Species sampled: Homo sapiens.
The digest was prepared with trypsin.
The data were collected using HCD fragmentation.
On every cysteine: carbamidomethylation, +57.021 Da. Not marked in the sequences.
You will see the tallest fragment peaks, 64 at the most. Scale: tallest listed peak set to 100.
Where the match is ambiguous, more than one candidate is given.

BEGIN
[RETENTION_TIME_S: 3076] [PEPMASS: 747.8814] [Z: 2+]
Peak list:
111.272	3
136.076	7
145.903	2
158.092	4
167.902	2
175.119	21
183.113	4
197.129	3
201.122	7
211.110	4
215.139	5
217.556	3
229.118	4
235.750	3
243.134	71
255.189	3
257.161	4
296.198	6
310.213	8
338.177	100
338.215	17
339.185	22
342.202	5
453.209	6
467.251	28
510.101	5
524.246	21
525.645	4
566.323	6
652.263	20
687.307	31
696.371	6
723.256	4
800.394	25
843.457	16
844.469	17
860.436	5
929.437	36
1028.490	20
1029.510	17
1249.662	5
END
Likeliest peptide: [-17.0265]-QLLEVELYADYR
Confidence: 90%
PTMs: cyclisation to pyroglutamate on the N-terminus; Chemical formula: C69H103N15O22; Monoisotopic mass: 1493.7402 Da; Precursor mass error: +5.4 ppm; Cleavages seen: 7 of 11; Source protein: Seipin (BSCL2, Q96G97); Organism: Homo sapiens; Residues the ladder does not order: Q1-E4, D10-Y11
Assignments:
- immonium Y, 136.076
- y1-NH3, 158.092
- y1, 175.119
- a2, 197.129
- int. EV-CO, 201.122
- int. LE-CO, 215.139
- int. EV, 229.118
- int. LE, 243.134
- a3, 310.213
- int. LEV, 342.202
- y3, 453.209
- b4, 467.251
- y4, 524.246
- b5, 566.323
- y5, 687.307
- y6, 800.394
- y7, 929.437